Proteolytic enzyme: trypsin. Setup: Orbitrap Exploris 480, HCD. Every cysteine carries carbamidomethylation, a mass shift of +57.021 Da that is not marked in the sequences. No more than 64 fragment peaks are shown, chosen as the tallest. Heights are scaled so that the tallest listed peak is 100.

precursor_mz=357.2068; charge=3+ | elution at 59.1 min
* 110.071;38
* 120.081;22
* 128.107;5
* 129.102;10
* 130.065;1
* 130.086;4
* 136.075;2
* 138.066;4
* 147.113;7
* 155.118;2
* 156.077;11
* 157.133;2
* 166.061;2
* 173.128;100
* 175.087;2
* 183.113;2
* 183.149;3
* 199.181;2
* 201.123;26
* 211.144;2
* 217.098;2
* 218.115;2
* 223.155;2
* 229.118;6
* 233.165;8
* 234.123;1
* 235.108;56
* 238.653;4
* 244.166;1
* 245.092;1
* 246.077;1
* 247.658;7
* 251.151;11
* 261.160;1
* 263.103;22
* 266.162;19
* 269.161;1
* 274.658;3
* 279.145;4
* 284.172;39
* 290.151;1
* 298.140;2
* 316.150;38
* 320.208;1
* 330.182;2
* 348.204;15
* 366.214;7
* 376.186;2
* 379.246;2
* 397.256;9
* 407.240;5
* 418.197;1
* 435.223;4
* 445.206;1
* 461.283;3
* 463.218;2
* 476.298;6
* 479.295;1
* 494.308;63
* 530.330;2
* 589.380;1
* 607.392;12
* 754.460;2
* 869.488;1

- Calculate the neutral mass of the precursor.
  (m/z − 1.00728) × 3 = 1068.599 Da.

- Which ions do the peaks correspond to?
  173.128  a2
494.308  y4
235.108  int(DF-CO)
284.172  y2
110.071  imm(H)
316.150  b3
201.123  b2
263.103  int(DF)
120.081  imm(F)
266.162  y2-H2O
348.204  int(PLH)
607.392  y5
251.151  int(LH)
129.102  y1-H2O
397.256  y3
233.165  int(FI-CO)
247.658  y4++
147.113  y1
229.118  int(LD)
476.298  y4-H2O
130.086  y1-NH3
435.223  a4
183.149  int(IP-CO)
183.113  b2-H2O
463.218  b4
211.144  int(IP)
376.186  int(LDF)
298.140  b3-H2O
754.460  y6
223.155  int(LH-CO)
379.246  y3-H2O
261.160  int(FI)
869.488  y7
445.206  b4-H2O

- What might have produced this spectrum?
  SLDFIPLHK (confidence 99%)

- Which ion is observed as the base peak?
  At m/z 173.128 the ion is a2, which denotes the first 2 residues (SL), charge 1+, minus CO.